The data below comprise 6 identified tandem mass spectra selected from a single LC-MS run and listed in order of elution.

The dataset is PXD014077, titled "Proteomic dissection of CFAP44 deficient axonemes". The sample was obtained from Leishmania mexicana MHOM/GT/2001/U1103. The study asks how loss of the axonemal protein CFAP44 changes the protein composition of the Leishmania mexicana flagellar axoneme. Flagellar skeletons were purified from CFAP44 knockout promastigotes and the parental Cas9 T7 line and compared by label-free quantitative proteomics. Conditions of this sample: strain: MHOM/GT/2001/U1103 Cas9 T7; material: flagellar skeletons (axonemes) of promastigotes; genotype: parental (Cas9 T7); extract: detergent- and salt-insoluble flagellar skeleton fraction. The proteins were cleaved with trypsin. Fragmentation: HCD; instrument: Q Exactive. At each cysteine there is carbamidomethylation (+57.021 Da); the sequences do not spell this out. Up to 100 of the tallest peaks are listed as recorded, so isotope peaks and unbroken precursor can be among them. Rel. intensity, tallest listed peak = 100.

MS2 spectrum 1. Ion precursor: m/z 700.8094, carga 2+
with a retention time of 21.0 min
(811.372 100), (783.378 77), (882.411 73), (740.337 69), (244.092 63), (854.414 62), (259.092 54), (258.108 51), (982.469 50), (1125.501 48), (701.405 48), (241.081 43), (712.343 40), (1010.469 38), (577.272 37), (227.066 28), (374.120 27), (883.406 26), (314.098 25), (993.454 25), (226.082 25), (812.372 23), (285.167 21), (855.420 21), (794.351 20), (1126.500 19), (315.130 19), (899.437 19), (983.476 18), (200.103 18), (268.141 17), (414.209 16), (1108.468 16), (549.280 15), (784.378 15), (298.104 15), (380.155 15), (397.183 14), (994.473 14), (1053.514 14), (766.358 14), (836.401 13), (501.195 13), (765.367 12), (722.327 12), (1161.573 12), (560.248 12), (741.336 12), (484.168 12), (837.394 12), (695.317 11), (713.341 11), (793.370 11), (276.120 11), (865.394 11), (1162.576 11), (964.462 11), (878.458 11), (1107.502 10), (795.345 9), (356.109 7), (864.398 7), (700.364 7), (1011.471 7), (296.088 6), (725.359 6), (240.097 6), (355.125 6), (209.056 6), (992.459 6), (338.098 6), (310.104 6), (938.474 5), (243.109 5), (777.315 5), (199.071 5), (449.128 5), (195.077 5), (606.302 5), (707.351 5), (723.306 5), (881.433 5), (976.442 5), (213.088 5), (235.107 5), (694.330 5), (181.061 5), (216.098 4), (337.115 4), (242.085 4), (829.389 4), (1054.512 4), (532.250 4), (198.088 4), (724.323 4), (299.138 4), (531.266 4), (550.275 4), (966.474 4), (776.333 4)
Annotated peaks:
  276.120 y2 +QE
  285.167 b2 +QR
  414.209 b3 +E
  577.272 b4 +Y
  740.337 b5 +Y
  811.372 b6 +A
  882.411 b7 +A
  1010.469 b8 +Q
  1125.501 b9 +D
  258.108 y2-H2O
  259.092 y2-NH3
  374.120 y3-NH3
  501.195 y4-H2O
  268.141 b2-NH3
  397.183 b3-NH3
  560.248 b4-NH3
  722.327 b5-H2O
  723.306 b5-NH3
  793.370 b6-H2O
  794.351 b6-NH3
  864.398 b7-H2O
  992.459 b8-H2O
  1108.468 b9-NH3
  549.280 a4
  712.343 a5
  783.378 a6
  854.414 a7
  982.469 a8
  200.103 internal-AQ
  216.098 internal-QD-CO
  235.107 internal-YA
  244.092 internal-QD
  315.130 internal-AQD
  713.341 a5 iso1
  741.336 b5 iso1
  784.378 a6 iso1
  812.372 b6 iso1
  855.420 a7 iso1
  983.476 a8 iso1
  1011.471 b8 iso1
  1126.500 b9 iso1
Top candidate: QREYYAAQDQE
Posterior probability: 0.99

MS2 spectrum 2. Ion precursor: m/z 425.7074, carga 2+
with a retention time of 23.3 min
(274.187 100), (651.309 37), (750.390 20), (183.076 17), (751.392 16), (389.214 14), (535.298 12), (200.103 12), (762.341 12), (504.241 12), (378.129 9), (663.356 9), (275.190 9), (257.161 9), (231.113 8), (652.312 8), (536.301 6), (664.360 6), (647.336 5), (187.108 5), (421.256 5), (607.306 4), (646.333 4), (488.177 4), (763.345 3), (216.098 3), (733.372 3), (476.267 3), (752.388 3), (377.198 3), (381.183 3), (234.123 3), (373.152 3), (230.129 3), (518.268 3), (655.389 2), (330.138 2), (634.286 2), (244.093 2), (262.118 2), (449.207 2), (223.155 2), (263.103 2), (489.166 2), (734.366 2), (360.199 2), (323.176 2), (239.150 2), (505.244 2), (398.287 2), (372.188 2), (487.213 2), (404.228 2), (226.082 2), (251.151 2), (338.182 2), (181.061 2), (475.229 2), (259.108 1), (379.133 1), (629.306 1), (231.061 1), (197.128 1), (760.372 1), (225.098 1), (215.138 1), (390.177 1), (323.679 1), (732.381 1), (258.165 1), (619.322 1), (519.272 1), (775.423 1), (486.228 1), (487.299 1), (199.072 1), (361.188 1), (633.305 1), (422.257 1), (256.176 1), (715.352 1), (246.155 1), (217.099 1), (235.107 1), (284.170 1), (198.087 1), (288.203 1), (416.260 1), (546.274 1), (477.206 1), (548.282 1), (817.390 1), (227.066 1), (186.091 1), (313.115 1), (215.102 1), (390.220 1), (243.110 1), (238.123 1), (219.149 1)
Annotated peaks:
  274.187 y2 +VR
  389.214 y3 +D
  504.241 y4 +D
  651.309 y5 +F
  200.103 b2 +AQ
  256.176 y2-H2O
  257.161 y2-NH3
  372.188 y3-NH3
  486.228 y4-H2O
  487.213 y4-NH3
  634.286 y5-NH3
  762.341 y6-NH3
  381.183 y6-H2O++
  183.076 b2-NH3
  187.108 internal-DV-CO
  215.102 internal-DV
  231.061 internal-DD
  235.107 internal-FD-CO
  263.103 internal-FD
  378.129 internal-FDD
  258.165 y2-NH3 iso1
  275.190 y2 iso1
  379.133 internal-FDD iso1
  390.220 y3 iso1
  505.244 y4 iso1
  652.312 y5 iso1
  763.345 y6-NH3 iso1
Top candidate: AQFDDVR
Posterior probability: 0.99

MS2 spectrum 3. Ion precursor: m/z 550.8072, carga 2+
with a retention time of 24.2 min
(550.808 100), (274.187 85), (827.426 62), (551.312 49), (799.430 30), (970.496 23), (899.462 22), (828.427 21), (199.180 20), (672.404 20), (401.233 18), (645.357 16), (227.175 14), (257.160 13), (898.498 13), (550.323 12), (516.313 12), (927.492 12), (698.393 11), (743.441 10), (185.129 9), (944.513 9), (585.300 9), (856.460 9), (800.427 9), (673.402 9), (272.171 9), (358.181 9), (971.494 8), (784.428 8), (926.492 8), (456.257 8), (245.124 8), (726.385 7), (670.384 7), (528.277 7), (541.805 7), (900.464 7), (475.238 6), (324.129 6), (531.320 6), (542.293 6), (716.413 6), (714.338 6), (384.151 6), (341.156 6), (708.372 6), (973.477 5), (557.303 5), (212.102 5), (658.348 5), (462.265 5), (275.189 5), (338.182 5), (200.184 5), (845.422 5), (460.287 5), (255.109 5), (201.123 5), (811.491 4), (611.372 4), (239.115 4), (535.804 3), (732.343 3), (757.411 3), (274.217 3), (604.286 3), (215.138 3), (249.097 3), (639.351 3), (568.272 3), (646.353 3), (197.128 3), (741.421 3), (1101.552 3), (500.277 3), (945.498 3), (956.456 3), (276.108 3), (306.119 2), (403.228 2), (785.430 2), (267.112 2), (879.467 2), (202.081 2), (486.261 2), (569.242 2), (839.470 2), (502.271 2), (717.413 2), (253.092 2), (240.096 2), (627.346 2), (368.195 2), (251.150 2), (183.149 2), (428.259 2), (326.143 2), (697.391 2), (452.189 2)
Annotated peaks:
  274.187 y2 +VR
  403.228 y3 +E
  516.313 y4 +L
  645.357 y5 +E
  401.233 y6++ +R
  185.129 b2 +LA
  456.257 b4 +DR
  585.300 b5 +E
  827.426 b7 +LE
  926.492 b8 +V
  257.160 y2-NH3
  627.346 y5-H2O
  784.428 y6-NH3
  899.462 y7-NH3
  970.496 y8-NH3
  568.272 b5-NH3
  428.259 a4
  557.303 a5
  799.430 a7
  898.498 a8
  541.805 precursor-H2O++
  542.293 precursor-NH3++
  550.808 precursor++
  528.277 internal-RELE
  275.189 y2 iso1
  551.312 precursor++ iso1
  785.430 y6-NH3 iso1
  800.427 a7 iso1
  828.427 b7 iso1
  900.464 y7-NH3 iso1
  971.494 y8-NH3 iso1
Top candidate: LADRELEVR
Posterior probability: 0.99

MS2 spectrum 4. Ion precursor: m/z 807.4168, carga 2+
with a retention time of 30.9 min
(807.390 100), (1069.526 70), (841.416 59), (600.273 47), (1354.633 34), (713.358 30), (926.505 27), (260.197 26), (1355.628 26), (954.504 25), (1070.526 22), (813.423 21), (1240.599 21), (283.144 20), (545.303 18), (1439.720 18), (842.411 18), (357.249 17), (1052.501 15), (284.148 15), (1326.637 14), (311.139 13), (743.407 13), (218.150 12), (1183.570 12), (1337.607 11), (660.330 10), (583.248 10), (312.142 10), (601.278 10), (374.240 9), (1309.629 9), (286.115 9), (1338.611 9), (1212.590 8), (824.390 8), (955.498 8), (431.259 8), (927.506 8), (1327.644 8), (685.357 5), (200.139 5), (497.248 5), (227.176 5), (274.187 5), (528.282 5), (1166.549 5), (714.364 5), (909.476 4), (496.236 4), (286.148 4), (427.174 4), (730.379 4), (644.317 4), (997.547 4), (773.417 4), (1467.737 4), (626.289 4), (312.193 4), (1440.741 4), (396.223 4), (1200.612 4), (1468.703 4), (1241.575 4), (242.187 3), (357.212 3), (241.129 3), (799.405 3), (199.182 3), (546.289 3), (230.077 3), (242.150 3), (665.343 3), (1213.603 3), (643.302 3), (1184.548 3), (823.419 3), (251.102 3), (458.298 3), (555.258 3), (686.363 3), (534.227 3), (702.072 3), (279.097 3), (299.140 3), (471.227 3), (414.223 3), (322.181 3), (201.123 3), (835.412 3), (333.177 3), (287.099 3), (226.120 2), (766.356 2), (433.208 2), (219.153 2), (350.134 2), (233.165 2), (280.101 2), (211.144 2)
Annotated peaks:
  260.197 y2 +LK
  374.240 y3 +N
  431.259 y4 +G
  545.303 y5 +N
  660.330 y6 +D
  773.417 y7 +L
  1200.612 y11
  286.148 b2 +RE
  471.227 b4 +QG
  600.273 b5 +E
  713.358 b6 +L
  841.416 b7 +Q
  954.504 b8 +L
  1069.526 b9 +D
  1183.570 b10 +N
  1240.599 b11 +G
  1354.633 b12 +N
  242.187 y2-H2O
  357.212 y3-NH3
  528.282 y5-NH3
  643.302 y6-NH3
  1439.720 y13-H2O
  583.248 b5-NH3
  824.390 b7-NH3
  1052.501 b9-NH3
  1166.549 b10-NH3
  1337.607 b12-NH3
  685.357 a6
  813.423 a7
  926.505 a8
  1212.590 a11
  1326.637 a12
  230.077 internal-DN
  242.150 internal-LQ
  286.115 internal-NGN
  287.099 internal-DNG
  601.278 b5 iso1
  686.363 a6 iso1
  714.364 b6 iso1
  927.506 a8 iso1
  1070.526 b9 iso1
  1213.603 a11 iso1
  1327.644 a12 iso1
  1338.611 b12-NH3 iso1
  1355.628 b12 iso1
Top candidate: REQGELQLDNGNLK
Posterior probability: 0.99

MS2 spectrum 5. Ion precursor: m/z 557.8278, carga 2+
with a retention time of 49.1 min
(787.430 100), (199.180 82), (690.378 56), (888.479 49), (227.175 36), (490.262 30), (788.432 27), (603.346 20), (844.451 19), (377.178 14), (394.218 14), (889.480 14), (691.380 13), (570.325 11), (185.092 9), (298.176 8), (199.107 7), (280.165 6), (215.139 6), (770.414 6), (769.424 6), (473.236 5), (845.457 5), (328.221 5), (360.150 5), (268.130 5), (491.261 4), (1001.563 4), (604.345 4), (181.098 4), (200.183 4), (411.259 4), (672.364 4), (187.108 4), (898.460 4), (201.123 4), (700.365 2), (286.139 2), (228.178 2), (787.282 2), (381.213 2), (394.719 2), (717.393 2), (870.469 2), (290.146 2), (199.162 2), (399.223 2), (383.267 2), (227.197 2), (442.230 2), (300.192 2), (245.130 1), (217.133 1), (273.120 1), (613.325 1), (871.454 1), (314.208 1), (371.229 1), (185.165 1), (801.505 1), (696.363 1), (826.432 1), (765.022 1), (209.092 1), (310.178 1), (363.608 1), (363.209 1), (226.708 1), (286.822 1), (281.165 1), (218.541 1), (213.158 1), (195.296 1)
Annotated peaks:
  290.146 y2 +DR
  377.178 y3 +S
  490.262 y4 +I
  603.346 y5 +I
  690.378 y6 +S
  787.430 y7 +P
  394.218 y7++
  888.479 y8 +T
  1001.563 y9 +I
  227.175 b2 +LI
  328.221 b3 +T
  273.120 y2-NH3
  360.150 y3-NH3
  473.236 y4-NH3
  672.364 y6-H2O
  769.424 y7-H2O
  870.469 y8-H2O
  871.454 y8-NH3
  199.180 a2
  181.098 internal-TP-H2O
  185.092 internal-PS
  199.107 internal-TP
  201.123 internal-SI
  215.139 internal-IT
  268.130 internal-TPS-H2O
  280.165 internal-PSI-H2O
  286.139 internal-TPS
  298.176 internal-PSI
  314.208 internal-SII
  399.223 internal-ITPS
  411.259 internal-PSII
  200.183 a2 iso1
  228.178 b2 iso1
  281.165 internal-PSI-H2O iso1
  394.719 y7++ iso1
  491.261 y4 iso1
  604.345 y5 iso1
  691.380 y6 iso1
  788.432 y7 iso1
  889.480 y8 iso1
Top candidate: LITPSIISDR
Posterior probability: 0.99

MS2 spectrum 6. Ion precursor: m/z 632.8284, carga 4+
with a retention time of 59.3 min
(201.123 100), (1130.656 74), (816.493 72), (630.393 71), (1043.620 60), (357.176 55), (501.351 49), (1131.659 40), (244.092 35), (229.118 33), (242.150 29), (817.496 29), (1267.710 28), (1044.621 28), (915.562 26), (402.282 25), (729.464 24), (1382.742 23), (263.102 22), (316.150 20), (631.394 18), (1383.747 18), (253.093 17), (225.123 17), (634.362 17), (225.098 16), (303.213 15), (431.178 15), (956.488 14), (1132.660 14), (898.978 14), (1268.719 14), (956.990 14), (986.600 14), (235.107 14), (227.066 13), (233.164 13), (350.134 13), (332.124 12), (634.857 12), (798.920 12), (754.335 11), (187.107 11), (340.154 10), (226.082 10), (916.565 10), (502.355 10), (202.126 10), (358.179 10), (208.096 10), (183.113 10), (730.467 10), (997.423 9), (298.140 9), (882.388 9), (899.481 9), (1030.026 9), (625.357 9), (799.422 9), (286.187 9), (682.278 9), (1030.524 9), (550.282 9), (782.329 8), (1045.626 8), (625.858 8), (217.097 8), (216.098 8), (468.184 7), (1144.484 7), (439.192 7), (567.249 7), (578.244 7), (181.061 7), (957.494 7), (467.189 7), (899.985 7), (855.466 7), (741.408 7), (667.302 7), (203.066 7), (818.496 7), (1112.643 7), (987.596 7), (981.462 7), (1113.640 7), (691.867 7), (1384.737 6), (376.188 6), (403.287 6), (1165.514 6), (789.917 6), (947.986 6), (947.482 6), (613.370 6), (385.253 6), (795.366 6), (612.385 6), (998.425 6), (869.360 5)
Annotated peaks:
  303.213 y2 +KR
  402.282 y3 +V
  501.351 y4 +V
  630.393 y5 +E
  729.464 y6 +V
  816.493 y7 +S
  915.562 y8 +V
  986.600 y9 +A
  1043.620 y10 +G
  1130.656 y11 +S
  1267.710 y12 +H
  1382.742 y13 +D
  691.867 y13++
  741.408 y14++ +V
  798.920 y15++ +D
  855.466 y16++ +L
  898.978 y17++ +S
  956.488 y18++ +D
  1030.026 y19++ +F
  242.150 b2 +IQ
  357.176 b3 +D
  286.187 y2-NH3
  385.253 y3-NH3
  612.385 y5-H2O
  613.370 y5-NH3
  1112.643 y11-H2O
  625.357 y12-H2O++
  789.917 y15-H2O++
  947.482 y18-H2O++
  225.123 b2-NH3
  340.154 b3-NH3
  183.113 internal-SL-H2O
  187.107 internal-VS
  201.123 internal-SL
  203.066 internal-DS
  216.098 internal-SGA
  225.098 internal-HS
  229.118 internal-DL
  235.107 internal-FD-CO
  244.092 internal-QD
  253.093 internal-DH
  263.102 internal-FD
  298.140 internal-DSL-H2O
  316.150 internal-DSL
  332.124 internal-FDS-H2O
  350.134 internal-FDS
  376.188 internal-DLF
  431.178 internal-DSLD
  439.192 internal-VDHS
  467.189 internal-DVDH
  202.126 internal-SL iso1
  358.179 b3 iso1
  403.287 y3 iso1
  502.355 y4 iso1
  625.858 y12-H2O++ iso1
  631.394 y5 iso1
  730.467 y6 iso1
  799.422 y15++ iso1
  817.496 y7 iso1
  818.496 y7 iso2
  899.481 y17++ iso1
  899.985 y17++ iso2
  916.565 y8 iso1
  947.986 y18-H2O++ iso1
  956.990 y18++ iso1
  957.494 y18++ iso2
  987.596 y9 iso1
  1030.524 y19++ iso1
  1044.621 y10 iso1
  1045.626 y10 iso2
  1113.640 y11-H2O iso1
  1131.659 y11 iso1
  1132.660 y11 iso2
  1268.719 y12 iso1
  1383.747 y13 iso1
Top candidate: IQDLFDSLDVDHSGAVSVEVVKR
Posterior probability: 0.99